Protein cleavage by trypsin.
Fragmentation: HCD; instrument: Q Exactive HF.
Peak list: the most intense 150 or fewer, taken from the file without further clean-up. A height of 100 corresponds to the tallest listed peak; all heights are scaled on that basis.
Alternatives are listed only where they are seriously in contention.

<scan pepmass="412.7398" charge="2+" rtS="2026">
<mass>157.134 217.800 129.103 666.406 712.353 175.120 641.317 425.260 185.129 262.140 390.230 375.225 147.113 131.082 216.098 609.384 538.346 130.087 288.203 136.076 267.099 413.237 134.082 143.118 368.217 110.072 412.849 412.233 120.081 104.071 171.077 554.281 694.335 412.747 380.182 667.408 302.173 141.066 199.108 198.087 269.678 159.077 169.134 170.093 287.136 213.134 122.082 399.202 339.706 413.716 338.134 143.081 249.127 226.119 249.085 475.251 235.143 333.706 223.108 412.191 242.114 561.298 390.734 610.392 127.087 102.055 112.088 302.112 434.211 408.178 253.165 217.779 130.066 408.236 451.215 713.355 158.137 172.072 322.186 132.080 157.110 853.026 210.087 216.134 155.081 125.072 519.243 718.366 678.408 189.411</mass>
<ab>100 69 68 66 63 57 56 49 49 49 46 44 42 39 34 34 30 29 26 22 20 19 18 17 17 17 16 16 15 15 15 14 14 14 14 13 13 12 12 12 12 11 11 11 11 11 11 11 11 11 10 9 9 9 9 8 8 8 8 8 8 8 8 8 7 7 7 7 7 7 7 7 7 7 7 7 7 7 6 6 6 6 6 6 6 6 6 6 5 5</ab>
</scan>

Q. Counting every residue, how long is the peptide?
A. Its length is 7 residues.

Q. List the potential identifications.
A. (+57.02)-TGALHLR
Posterior probability: 85%
Close rivals: none found

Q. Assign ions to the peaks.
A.
175.120 → y_1
288.203 → y_2
425.260 → y_3
538.346 → y_4
269.678 → y_4(2+)
609.384 → y_5
666.406 → y_6
333.706 → y_6(2+)
159.077 → b_1
216.098 → b_2
287.136 → b_3
157.110 → y_1-H2O
408.236 → y_3-NH3
198.087 → b_2-H2O
131.082 → a_1
322.186 → internal-ALH
110.072 → imm H
112.088 → imm R-NH3
610.392 → y_5 isotope
667.408 → y_6 isotope

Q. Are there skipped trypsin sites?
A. Count: 0.

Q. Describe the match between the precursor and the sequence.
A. m/z (calc) = 412.7405; error = -1.7 ppm.